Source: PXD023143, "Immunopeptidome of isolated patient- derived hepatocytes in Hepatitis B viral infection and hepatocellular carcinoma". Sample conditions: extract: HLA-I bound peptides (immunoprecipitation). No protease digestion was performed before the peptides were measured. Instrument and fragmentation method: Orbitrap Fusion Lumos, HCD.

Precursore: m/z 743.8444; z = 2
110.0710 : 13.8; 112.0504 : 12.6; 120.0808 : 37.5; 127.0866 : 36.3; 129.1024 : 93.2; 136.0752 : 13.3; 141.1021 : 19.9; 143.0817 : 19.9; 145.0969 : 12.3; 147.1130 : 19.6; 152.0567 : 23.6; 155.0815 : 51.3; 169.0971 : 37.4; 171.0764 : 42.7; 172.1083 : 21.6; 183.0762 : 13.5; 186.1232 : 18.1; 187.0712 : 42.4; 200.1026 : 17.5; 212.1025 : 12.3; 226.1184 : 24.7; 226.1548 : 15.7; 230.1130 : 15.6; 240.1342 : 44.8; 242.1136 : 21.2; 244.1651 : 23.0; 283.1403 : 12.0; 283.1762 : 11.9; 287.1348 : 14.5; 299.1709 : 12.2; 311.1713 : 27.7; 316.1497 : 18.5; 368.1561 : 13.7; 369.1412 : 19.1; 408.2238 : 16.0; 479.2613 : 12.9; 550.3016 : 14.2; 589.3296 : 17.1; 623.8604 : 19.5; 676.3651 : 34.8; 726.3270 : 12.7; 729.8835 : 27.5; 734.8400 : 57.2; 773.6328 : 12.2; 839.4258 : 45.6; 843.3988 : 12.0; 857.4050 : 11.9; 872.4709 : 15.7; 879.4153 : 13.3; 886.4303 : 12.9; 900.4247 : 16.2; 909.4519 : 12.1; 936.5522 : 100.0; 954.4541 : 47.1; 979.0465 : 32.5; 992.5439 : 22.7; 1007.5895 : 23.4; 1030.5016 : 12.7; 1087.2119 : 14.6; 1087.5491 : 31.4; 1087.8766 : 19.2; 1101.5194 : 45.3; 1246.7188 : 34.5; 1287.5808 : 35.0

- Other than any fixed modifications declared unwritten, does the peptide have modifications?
  No, none.

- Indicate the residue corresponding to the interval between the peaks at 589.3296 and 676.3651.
  Difference 87.0355, in line with serine (S) (residue mass 87.0320).

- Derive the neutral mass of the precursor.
  The calculation (m/z − 1.00728) × 2 returns 1485.674 Da.

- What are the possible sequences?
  {"QAGEFDYSGSQAVK": "confident, 99%"}

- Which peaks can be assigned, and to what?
  y1 (147.1130), y6 (589.3296), y7 (676.3651), y8 (839.4258), y9 (954.4541), y10 (1101.5194), y12 (1287.5808), b2 (200.1026), y1-H2O (129.1024), b2-NH3 (183.0762), b4-H2O (368.1561), b4-NH3 (369.1412), a2 (172.1083), p-H2O^2+ (734.8400), internal-SQA (287.1348), internal-QAV (299.1709), immonium F (120.0808), immonium Y (136.0752)

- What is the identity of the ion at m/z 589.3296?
  m/z 589.3296 is labelled y6, which refers to the last 6 residues (GSQAVK), charge 1+.